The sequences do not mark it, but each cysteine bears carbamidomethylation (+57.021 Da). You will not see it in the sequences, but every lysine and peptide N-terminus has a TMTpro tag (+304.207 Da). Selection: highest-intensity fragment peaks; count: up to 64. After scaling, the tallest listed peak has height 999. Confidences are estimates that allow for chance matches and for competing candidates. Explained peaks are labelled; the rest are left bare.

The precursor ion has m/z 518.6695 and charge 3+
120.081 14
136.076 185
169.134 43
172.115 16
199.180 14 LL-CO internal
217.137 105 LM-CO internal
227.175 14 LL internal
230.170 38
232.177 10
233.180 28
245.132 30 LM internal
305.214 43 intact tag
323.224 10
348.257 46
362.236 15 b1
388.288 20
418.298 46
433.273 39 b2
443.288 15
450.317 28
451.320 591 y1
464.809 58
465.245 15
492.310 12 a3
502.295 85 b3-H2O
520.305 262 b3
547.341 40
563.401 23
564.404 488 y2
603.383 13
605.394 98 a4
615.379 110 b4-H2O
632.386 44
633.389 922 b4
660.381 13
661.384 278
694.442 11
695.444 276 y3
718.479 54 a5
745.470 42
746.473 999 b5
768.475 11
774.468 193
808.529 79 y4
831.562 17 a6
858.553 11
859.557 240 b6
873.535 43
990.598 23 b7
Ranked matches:
1. GASLLLMLK | very high, 99%
Molecular formula: C59[13C]14H130N12[15N]4O17S
Precursor mass error: -0.3 ppm
Intensity explained: 78%
Bond coverage: 8 of 8
Source protein: Leucyl-cystinyl aminopeptidase (Lnpep, P97629)
Location: 552-560
Order not shown by the fragments: none

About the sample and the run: The origin of the sample is Rattus norvegicus. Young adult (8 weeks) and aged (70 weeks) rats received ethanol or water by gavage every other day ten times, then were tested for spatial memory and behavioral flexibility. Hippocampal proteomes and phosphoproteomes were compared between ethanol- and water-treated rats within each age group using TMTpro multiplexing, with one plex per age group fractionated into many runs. Conditions of this sample: material: hippocampus; time: aged (70 weeks old at start); tmt mix: ethanol gavage and water gavage rats; fraction: 4. Proteolysis was carried out with trypsin. MS/MS acquired on Q Exactive HF.